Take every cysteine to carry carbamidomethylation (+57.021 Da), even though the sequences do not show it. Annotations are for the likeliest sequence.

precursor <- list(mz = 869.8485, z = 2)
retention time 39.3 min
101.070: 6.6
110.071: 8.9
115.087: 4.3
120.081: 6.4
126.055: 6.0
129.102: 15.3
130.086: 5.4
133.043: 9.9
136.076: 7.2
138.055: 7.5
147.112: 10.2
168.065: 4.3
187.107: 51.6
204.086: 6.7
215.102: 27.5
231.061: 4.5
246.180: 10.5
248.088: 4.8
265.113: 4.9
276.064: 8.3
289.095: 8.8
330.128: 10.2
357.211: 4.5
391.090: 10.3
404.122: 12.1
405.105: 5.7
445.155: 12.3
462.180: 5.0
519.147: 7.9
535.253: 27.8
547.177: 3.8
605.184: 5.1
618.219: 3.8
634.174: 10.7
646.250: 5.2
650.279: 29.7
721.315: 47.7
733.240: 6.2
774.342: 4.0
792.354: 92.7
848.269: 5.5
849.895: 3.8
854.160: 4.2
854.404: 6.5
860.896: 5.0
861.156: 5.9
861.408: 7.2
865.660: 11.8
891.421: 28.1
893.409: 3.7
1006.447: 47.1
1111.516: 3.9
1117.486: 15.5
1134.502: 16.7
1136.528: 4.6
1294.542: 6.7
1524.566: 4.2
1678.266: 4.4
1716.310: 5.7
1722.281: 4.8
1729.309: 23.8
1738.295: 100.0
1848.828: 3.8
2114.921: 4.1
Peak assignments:
ion	m/z
y1+ +K	147.11
y2+ +V	246.18
y4+ +CE	535.25
y5+ +D	650.28
y6+ +A	721.32
y7+ +A	792.35
y8+ +V	891.42
y9+ +D	1006.45
y10+ +Q	1134.50
y11+ +C	1294.54
b2+ +DV	215.10
b3+ +D	330.13
b4+ +D	445.16
b5+ +C	605.18
b6+ +Q	733.24
b7+ +D	848.27
y1-H2O+	129.10
y1-NH3+	130.09
y3-H2O+	357.21
y7-H2O+	774.34
y10-NH3+	1117.49
a2+	187.11
internal DD	231.06
internal DC	276.06
internal CQ	289.10
internal DDC	391.09
internal DCQ	404.12
internal DCE	405.11
internal DDCQ	519.15
immonium Q	101.07
immonium C(cam)	133.04
Shortlist:
  DVDDCQDVAADCEVK	99%
Mass error: +0.2 ppm; Matched intensity: 65%; Bond coverage: 12 of 14; From protein: Thioredoxin (Txn, P10639); Protein's organism: Mus musculus; Order taken from the database: D1-V2, C12-E13

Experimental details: Taxon: Mus musculus. No protease was used to prepare these peptides. Instrument: Q Exactive.